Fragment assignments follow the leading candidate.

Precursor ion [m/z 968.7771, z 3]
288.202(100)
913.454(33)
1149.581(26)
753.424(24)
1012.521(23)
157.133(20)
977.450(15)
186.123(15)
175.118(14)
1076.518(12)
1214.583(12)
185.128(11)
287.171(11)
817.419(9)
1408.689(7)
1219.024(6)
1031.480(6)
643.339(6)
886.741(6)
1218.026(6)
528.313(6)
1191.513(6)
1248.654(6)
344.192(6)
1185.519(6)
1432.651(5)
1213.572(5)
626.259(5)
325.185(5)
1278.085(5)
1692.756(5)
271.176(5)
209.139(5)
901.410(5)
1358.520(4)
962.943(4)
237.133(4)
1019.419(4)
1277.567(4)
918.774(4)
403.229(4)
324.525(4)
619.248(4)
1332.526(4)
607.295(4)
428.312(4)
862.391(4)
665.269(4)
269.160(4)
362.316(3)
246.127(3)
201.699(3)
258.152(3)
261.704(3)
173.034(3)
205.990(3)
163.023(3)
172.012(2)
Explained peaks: 175.118 -> y1, 288.202 -> y2, 403.229 -> y3, 287.171 -> y5^2, 817.419 -> y7, 977.450 -> y8, 1076.518 -> y9, 1213.572 -> y10, 607.295 -> y10^2, 185.128 -> b2, 528.313 -> b6, 643.339 -> b7, 1031.480 -> b10, 1191.513 -> b11, 1432.651 -> b13, 271.176 -> y2-NH3, 753.424 -> y7-CH4SO, 913.454 -> y8-CH4SO, 1012.521 -> y9-CH4SO, 1149.581 -> y10-CH4SO, 1248.654 -> y11-CH4SO, 325.185 -> b4-H2O, 157.133 -> a2, 186.123 -> GK internal, 209.139 -> VH-CO internal, 237.133 -> VH internal, 344.192 -> TGKG internal
Peptide candidates: {"ALTGKGDC(cam)IDC(cam)LQC(cam)VHVC(cam)PM(ox)GIDIR": "firm, 99%"}
Chemical formula: C118H198N36O39S5 | Monoisotopic mass: 2903.3220 Da | Share of listed intensity explained: 74% | Organism: Flavobacterium johnsoniae | Precursor neutral mass: 2903.309 Da

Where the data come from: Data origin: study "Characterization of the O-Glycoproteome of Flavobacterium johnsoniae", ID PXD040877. The sample was obtained from Flavobacterium johnsoniae UW101. The proteins had been digested by trypsin. The mass spectrometer was Orbitrap Fusion Lumos.